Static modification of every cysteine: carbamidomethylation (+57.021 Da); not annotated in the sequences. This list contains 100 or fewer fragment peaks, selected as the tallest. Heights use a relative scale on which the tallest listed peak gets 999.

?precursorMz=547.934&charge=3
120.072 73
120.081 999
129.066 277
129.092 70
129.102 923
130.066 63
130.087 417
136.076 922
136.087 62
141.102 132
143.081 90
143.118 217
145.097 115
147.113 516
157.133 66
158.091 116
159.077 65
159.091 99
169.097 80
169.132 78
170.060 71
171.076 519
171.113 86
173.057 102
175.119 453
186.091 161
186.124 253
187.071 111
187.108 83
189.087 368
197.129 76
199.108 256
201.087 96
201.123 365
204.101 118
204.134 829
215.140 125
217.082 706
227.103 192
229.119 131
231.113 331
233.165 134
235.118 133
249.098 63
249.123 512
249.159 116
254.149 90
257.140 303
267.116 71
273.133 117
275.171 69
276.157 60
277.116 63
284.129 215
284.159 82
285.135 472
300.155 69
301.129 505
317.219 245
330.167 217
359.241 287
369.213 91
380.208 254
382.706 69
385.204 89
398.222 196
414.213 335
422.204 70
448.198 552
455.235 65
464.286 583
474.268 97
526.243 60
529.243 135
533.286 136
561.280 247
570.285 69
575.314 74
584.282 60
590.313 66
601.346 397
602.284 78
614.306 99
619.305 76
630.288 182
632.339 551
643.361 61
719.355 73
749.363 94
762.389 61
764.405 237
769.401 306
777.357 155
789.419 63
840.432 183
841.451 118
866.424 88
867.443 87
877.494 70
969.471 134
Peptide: EFPEGIEAHGTDALR (99%)
Calculated mass: 1640.7794 Da | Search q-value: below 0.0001 | From protein: Valine--tRNA ligase (valS, B4F2M9) | Residues: 612-626 | Residues the ladder does not order: E1-F2, P3-E4, G5-I6, A13-L14
Peak labels: immonium F (120.081) | y1-NH3 (158.091) | y1 (175.119) | a2 (249.123) | b2 (277.116) | y3 (359.241) | y7++ (385.204) | y4 (474.268) | y11-H2O++ (561.280) | y11++ (570.285) | y5 (575.314) | y6 (632.339) | y7 (769.401) | y8 (840.432) | y9 (969.471)

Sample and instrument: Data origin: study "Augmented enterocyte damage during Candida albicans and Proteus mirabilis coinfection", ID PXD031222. The study's record names Candida albicans and Proteus mirabilis HI4320. Sample details: strain: HI4320; medium: KBM cell culture medium; treatment: none (unconditioned medium); time: 5 h. Digestion of the proteins employed trypsin. Measurements were performed with Q Exactive HF as the instrument.